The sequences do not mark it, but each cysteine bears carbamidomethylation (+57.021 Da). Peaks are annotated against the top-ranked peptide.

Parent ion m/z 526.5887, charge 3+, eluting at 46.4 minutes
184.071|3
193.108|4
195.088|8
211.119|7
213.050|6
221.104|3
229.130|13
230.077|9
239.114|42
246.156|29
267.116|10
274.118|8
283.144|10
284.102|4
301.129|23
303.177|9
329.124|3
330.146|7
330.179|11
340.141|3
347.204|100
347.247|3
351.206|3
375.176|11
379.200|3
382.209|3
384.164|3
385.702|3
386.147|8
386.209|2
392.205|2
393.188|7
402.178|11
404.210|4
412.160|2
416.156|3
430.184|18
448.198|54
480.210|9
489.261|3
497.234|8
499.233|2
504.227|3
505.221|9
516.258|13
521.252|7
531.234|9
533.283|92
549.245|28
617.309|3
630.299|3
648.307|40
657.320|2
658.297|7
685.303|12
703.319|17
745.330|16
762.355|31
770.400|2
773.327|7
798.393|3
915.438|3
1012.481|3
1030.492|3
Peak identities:
* 211.119 = HT-CO internal
* 221.104 = HT-H2O internal
* 229.130 = y2-NH3
* 230.077 = ND internal
* 239.114 = HT internal
* 246.156 = y2
* 283.144 = a2
* 301.129 = YH internal
* 330.179 = y3-NH3
* 347.204 = y3
* 382.209 = PGLN internal
* 384.164 = YHT-H2O internal
* 393.188 = HTPG internal
* 402.178 = YHT internal
* 416.156 = NDW internal
* 430.184 = b3-H2O
* 448.198 = b3
* 497.234 = PGLND internal
* 499.233 = YHTP internal
* 516.258 = y4-NH3
* 521.252 = a4
* 531.234 = b4-H2O
* 533.283 = y4
* 549.245 = b4
* 630.299 = y5-H2O
* 648.307 = y5
* 685.303 = b6-H2O
* 703.319 = b6
* 745.330 = y6-NH3
* 762.355 = y6
* 798.393 = b7-H2O
* 915.438 = y8-NH3
* 1012.481 = y9-NH3
Proposed peptide: FYHTPGLNDWTAR
Assignment confidence: very strong
Lower-ranked matches: -
Modifications: none
Molecular formula: C73H100N20O20
Precursor error: +1.3 ppm
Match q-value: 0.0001
Protein: Rib72 protein-like protein (LMXM_36_6380, E9AU74)
Position in protein: 716-728
Protein's organism: Leishmania mexicana
Residues whose order the peaks leave open: F1-H3, P5-G6, A12-R13

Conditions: The sample was obtained from Leishmania mexicana MHOM/GT/2001/U1103. Conditions of this sample: strain: MHOM/GT/2001/U1103 Cas9 T7; material: flagellar skeletons (axonemes) of promastigotes; genotype: parental (Cas9 T7); extract: detergent- and salt-insoluble flagellar skeleton fraction. Digestion: trypsin. Instrument and fragmentation method: Q Exactive, HCD.